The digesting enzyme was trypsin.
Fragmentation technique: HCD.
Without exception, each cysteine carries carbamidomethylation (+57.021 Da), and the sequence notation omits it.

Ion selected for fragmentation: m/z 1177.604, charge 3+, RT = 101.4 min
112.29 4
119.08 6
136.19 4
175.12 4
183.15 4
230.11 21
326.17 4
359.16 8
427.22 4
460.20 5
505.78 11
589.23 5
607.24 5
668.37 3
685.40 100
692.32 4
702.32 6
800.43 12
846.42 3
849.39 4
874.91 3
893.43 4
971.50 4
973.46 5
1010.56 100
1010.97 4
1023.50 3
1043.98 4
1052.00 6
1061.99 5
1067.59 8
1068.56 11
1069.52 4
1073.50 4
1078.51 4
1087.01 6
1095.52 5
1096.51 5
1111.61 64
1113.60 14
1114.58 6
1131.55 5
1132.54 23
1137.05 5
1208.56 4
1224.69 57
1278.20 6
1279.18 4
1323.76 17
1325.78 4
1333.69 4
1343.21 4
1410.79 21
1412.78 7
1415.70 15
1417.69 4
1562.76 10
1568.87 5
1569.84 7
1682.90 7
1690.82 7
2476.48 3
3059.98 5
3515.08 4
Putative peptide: TQETM(ox)LQQRPSVFQGTNGTSVITPLDPTAQLR [secure, 99%]
Mods: oxidation on M5; Chemical formula: C150H248N44O52S; Explained intensity: 76%; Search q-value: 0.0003; Measured neutral mass: 3529.790 Da
Annotation: 685.40 is y6 | 1010.56 is y9 | 1111.61 is y10 | 1224.69 is y11 | 1132.54 is b9 | 1410.79 is y13 | 230.11 is b2 | 1323.76 is y12 | 1415.70 is b12 | 800.43 is y7 | 505.78 is y9++ | 1562.76 is b13 | 359.16 is b3 | 1682.90 is y16 | 1690.82 is b14 | 702.32 is b6-H2O | 1052.00 is b19-H2O++ | 1278.20 is y24++ | 589.23 is b5-H2O | 1568.87 is y15 | 607.24 is b5 | 460.20 is b4 | 973.46 is b17-NH3++ | 1095.52 is b20-H2O++ | 326.17 is internal-PLD | 175.12 is y1 | 427.22 is internal-TPLD | 1333.69 is y25-NH3++ | 668.37 is y6-NH3